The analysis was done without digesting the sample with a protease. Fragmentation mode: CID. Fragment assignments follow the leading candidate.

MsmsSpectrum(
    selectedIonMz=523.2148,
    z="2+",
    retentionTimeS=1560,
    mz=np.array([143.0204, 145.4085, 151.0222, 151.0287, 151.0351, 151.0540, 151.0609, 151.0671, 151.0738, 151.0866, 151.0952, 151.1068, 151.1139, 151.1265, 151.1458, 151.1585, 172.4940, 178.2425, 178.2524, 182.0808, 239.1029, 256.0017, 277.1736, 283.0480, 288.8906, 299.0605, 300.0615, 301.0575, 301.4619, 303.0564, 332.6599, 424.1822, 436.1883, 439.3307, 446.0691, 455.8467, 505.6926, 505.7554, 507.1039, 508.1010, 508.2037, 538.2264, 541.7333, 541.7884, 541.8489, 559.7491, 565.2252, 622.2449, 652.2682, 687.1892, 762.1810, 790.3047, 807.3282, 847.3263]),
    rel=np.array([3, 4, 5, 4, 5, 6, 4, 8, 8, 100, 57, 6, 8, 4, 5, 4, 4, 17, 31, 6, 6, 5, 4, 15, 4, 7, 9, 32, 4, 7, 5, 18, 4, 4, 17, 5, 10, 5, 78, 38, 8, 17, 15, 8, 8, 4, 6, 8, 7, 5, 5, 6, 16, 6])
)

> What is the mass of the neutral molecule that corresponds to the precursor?
The m/z less the proton mass (1.00728), all multiplied by 2, is 1044.415 Da.

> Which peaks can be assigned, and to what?
182.0808,y(1)
239.1029,y(2)
424.1822,y(4)
538.2264,y(6)
652.2682,y(7)
508.2037,b(4)
565.2252,b(5)
622.2449,b(6)
807.3282,b(8)
790.3047,b(8)-NH3
847.3263,b(9)-NH3

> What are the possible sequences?
* YTENGGGQGY (99%)

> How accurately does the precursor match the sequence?
The m/z calculates to 523.2147, so the error is +0.2 ppm.

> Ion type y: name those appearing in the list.
y1, y2, y4, y6 and y7.